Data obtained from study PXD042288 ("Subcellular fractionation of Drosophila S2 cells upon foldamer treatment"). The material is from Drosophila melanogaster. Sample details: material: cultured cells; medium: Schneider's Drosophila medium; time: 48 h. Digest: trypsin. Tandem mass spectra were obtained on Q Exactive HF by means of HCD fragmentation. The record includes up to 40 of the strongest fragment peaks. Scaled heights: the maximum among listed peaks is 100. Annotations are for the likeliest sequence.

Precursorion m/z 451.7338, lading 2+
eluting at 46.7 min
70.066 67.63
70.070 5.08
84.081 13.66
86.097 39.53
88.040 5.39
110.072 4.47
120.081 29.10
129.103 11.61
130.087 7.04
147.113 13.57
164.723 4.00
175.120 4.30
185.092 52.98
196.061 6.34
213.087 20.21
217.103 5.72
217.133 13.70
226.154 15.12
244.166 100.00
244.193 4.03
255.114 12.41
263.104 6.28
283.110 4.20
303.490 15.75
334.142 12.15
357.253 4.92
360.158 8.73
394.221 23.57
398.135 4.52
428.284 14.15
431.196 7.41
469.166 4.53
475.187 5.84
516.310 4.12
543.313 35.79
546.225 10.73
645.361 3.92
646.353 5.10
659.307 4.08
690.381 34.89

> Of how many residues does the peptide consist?
Its length is 8 residues.

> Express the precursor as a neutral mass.
In daltons, 901.453, from (m/z − 1.00728) × 2.

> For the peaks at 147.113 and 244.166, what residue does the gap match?
Spacing 97.053 -> proline (P), residue mass 97.053.

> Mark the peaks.
ion	m/z
y1 +K	147.113
y2 +P	244.166
y3 +L	357.253
y4 +A	428.284
y5 +D	543.313
y6 +F	690.381
y7^2+ +P	394.221
b2 +DP	213.087
b3 +F	360.158
b4 +D	475.187
b5 +A	546.225
b6 +L	659.307
y1-H2O	129.103
y1-NH3	130.087
y2-H2O	226.154
a1	88.040
a2	185.092
internal-FD	263.104
internal-FDA	334.142
internal-PFDA	431.196
Imm-P	70.066
Imm-K-NH3	84.081
Imm-L/I	86.097
Imm-F	120.081

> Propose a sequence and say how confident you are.
DPFDALPK - 99%

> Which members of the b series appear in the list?
b2, b3, b4, b5 and b6.

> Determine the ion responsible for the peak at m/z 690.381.
The annotation at m/z 690.381 is y6, which stands for the last 6 residues (FDALPK), charge 1+.

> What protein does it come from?
Elongation factor 1-gamma (eEF1gamma, Q9NJH0), residues 274 to 281.

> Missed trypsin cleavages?
The peptide contains none.